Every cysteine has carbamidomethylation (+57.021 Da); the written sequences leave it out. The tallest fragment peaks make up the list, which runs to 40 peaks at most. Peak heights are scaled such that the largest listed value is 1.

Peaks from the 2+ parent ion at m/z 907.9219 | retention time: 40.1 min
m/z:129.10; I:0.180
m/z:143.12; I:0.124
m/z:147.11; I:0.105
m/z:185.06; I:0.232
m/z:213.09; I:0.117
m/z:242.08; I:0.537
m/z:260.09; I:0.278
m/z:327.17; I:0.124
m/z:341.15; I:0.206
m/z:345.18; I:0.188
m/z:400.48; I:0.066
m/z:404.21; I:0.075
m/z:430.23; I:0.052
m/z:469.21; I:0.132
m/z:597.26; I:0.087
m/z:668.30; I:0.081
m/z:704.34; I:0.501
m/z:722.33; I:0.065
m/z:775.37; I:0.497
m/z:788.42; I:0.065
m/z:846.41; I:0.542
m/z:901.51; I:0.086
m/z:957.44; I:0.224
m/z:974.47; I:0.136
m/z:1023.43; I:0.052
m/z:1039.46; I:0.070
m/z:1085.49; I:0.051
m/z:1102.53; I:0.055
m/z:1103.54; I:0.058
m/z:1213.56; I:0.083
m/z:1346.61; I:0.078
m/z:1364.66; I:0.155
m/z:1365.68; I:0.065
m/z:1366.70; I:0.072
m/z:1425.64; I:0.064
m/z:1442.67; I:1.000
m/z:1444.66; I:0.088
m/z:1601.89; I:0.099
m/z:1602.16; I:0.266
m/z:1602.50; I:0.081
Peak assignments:
1442.67 → y13
846.41 → y8
242.08 → b3-H2O
704.34 → y6
775.37 → y7
260.09 → b3
185.06 → b2-H2O
957.44 → y9-NH3
341.15 → internal PDQ
129.10 → y1-H2O
974.47 → y9
469.21 → internal PDQQ
213.09 → internal PD
147.11 → y1
597.26 → internal PDQQQ
1213.56 → y11-NH3
668.30 → internal PDQQQA
404.21 → y3
1425.64 → y13-NH3
1102.53 → y10
First choice: DSGIPDQQQAAGGWQEK
Est. probability: 99%
Close rivals: nothing close
PTMs: none; Bond coverage: 9 of 16; Protein: Dynactin subunit 4 (G4VLH7); Neutral mass: 1813.829 Da; Order taken from the database: D1-G3, P5-Q7, G12-W14, Q15-E16

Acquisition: organism=Schistosoma mansoni. The sample: material: esophageal fragment; time: adult, 45 days after mouse infection. Peptides were generated by digestion with trypsin.